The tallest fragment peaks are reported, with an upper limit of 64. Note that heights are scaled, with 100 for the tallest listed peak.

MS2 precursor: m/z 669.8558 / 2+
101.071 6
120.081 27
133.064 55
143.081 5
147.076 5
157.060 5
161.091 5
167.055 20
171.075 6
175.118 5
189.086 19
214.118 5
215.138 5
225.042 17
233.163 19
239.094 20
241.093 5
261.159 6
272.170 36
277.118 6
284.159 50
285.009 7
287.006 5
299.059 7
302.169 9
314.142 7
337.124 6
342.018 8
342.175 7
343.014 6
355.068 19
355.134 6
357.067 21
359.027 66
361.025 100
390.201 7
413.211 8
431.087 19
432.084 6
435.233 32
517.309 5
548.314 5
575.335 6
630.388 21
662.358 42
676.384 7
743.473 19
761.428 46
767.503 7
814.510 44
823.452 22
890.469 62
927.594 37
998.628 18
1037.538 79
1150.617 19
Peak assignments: 175.118 (y1 +R), 272.170 (y2 +P), 435.233 (y3 +Y), 548.314 (y4 +I), 662.358 (y5 +N), 761.428 (y6 +V), 890.469 (y7 +E), 1037.538 (y8 +F), 1150.617 (y9 +L), 189.086 (b2 +ST), 302.169 (b3 +L), 171.075 (b2-H2O), 284.159 (b3-H2O), 161.091 (a2), 390.201 (internal-LFE), 120.081 (immonium F)
Peptide matches:
- STLFEVNIYPR (very high)
Monoisotopic mass: 1337.6980 Da
Precursor error: -0.7 ppm
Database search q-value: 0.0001
Protein: Serine/threonine-protein kinase GIN4 (GIN4, Q12263)
Residues: 1095-1105
Organism: Saccharomyces cerevisiae
Measured neutral mass: 1337.697 Da
Residues the ladder does not order: S1-T2

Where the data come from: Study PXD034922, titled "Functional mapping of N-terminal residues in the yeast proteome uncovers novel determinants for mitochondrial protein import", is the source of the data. Taxon: Saccharomyces cerevisiae. The sample: strain: BY4741; material: cells; genotype: NAT3-protein A tagged; treatment: bait Nat3p (NatB); extract: IgG affinity purification of translating ribosomes (sel-TRAP). Digest: trypsin. The spectra come from Q Exactive, and fragmentation was by HCD.